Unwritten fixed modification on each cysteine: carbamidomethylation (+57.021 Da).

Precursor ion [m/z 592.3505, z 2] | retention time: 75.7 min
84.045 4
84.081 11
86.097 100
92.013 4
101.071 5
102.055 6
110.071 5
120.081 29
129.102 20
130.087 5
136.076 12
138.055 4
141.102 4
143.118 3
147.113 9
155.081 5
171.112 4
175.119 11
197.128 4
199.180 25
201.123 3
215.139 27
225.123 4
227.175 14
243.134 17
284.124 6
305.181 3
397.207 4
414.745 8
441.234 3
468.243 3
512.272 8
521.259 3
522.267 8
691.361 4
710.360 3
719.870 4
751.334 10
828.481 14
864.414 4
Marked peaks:
86.10	immonium L/I
215.14	a2
199.18	internal LL-CO
129.10	y1-H2O
243.13	b2
828.48	y8
227.18	internal LL
84.08	immonium K-NH3
147.11	y1
512.27	internal PTLEA
414.75	y8(2+)
102.06	a1
130.09	y1-NH3
84.05	immonium E-H2O
225.12	b2-H2O
171.11	internal AV
143.12	internal AV-CO
201.12	y2-NH3
441.23	internal PTLE
Possible sequences:
1. ELLPTLEAVAK [90%]
Modified residues: none; Molecular formula: C54H94N12O17; Calculated mass: 1182.6860 Da; Error: +0.4 ppm; Matched intensity: 68%; Cleavages seen: 3 of 10; Neutral mass: 1182.686 Da

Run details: Enzymatic digestion was performed using trypsin. Acquisition instrument: Q Exactive.